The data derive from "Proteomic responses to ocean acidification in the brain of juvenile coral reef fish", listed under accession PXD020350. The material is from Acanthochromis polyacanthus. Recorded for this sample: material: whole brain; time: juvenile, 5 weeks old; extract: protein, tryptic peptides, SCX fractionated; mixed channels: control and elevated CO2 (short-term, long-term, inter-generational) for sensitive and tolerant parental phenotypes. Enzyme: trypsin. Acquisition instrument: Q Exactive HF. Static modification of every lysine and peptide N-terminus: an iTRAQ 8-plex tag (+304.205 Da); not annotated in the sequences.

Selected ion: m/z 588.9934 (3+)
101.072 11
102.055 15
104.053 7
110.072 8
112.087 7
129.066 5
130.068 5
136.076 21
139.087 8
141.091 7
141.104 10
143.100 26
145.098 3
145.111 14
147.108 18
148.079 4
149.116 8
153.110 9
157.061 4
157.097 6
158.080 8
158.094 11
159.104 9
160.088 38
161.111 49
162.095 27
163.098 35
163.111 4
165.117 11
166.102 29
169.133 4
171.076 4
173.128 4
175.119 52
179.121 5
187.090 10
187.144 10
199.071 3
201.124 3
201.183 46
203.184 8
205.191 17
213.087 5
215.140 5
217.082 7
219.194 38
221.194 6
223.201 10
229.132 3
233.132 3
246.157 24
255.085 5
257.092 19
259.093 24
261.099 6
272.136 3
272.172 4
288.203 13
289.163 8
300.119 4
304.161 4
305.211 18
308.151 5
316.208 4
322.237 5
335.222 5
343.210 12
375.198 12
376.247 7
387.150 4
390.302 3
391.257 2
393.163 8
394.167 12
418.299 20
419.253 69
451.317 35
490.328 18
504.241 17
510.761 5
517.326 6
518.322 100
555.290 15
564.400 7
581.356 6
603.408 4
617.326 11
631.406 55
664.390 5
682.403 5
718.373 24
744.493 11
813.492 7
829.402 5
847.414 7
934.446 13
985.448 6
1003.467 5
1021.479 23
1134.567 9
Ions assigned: 518.32 -> b2 | 419.25 -> b1 | 631.41 -> b3 | 175.12 -> y1 | 718.37 -> y6 | 246.16 -> y2 | 1021.48 -> y9 | 490.33 -> a2 | 305.21 -> whole tag | 504.24 -> y4 | 102.06 -> immonium E | 934.45 -> y8 | 375.20 -> y3 | 617.33 -> y5 | 158.09 -> y1-NH3 | 744.49 -> b4 | 1134.57 -> y10 | 847.41 -> y7 | 112.09 -> immonium R-NH3 | 1003.47 -> y9-H2O | 829.40 -> y7-H2O | 603.41 -> a3 | 229.13 -> y2-NH3 | 391.26 -> a1
Plausible peptides:
1. NVLLSSETLEEAR (confidence 99%)
Modifications: only the fixed ones
Calculated monoisotopic mass: 1763.9572 Da
Precursor error: +0.7 ppm
Matched intensity: 38%
Bonds covered: 12 of 12
Organism: Acanthochromis polyacanthus
Order taken from the database: none